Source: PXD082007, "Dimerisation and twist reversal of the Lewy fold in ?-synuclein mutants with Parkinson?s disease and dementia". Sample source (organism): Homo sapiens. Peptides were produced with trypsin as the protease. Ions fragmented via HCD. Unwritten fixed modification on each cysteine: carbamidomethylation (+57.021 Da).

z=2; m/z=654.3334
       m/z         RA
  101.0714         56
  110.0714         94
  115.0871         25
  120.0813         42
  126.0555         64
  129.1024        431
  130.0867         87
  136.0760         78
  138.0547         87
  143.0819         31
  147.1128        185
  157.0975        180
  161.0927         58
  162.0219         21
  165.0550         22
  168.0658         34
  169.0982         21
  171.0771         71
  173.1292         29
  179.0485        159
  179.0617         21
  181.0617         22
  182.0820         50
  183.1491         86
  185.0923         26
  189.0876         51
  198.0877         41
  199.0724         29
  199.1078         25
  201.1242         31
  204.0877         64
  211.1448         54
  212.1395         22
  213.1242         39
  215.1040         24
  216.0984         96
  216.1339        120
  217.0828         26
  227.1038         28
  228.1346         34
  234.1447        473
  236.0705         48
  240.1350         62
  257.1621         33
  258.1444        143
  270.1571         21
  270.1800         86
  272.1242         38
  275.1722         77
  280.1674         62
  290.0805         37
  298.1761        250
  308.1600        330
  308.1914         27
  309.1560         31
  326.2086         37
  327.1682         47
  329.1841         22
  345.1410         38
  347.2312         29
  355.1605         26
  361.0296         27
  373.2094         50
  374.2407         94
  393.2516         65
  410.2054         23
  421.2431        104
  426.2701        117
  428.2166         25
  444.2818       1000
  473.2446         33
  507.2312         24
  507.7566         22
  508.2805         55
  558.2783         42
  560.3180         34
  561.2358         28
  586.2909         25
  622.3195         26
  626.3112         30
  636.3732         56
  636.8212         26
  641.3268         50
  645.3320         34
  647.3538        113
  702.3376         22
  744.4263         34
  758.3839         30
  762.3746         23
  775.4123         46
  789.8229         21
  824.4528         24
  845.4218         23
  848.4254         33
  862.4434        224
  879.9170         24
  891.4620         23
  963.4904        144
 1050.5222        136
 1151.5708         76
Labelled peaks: 147.1128 [y1] | 275.1722 [y2] | 374.2407 [y3] | 560.3180 [y4] | 647.3538 [y5] | 775.4123 [y6] | 862.4434 [y7] | 963.4904 [y8] | 1050.5222 [y9] | 1151.5708 [y10] | 157.0975 [b2] | 258.1444 [b3] | 130.0867 [y1-NH3] | 257.1621 [y2-H2O] | 758.3839 [y6-NH3] | 845.4218 [y7-NH3] | 473.2446 [y8-H2O++] | 240.1350 [b3-H2O] | 327.1682 [b4-H2O] | 428.2166 [b5-H2O] | 129.1024 [a2] | 645.3320 [precursor-H2O++] | 101.0714 [immonium Q]
Best match: GVTSTSQSWVQK (confidence 0.99)
Error: +0.4 ppm; Share of listed intensity explained: 31%; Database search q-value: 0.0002; From protein: Band 4.1-like protein 3 (EPB41L3, Q9Y2J2); Organism: Homo sapiens; Observed mass: 1306.652 Da; Peptide ends: one end was not made by the enzyme; Residues the ladder does not order: G1-V2